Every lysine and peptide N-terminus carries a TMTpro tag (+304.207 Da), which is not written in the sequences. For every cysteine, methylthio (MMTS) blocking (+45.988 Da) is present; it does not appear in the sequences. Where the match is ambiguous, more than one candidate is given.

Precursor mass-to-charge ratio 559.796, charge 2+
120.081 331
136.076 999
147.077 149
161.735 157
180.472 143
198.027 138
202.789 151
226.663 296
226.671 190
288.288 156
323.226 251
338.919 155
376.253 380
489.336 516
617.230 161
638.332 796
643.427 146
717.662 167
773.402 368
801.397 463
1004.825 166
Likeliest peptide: ALCYVIS
Est. probability: 85%
Also possible: something else (confidence 15%)
PTMs: only the fixed ones
Elemental formula: C44[13C]7H84N8[15N]2O13S2
Monoisotopic mass: 1117.5836 Da
Intensity explained: 56%
Bonds covered: 4 of 6
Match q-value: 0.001
From protein: Microtubule-associated protein 1S (MAP1S, Q66K74)
Organism: Homo sapiens
Termini: one end was not made by the enzyme
Matched peaks:
b1	376.253
b2	489.336
b3	638.332
b4	801.397
a4	773.402
imm Y	136.076

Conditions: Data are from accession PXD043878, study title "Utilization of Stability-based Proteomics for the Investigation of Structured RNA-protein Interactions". organism=Homo sapiens. Sample conditions: strain: LNCaP; material: nuclear lysate. The digest was prepared with trypsin. Spectra from Orbitrap Exploris 480, fragmentation method HCD.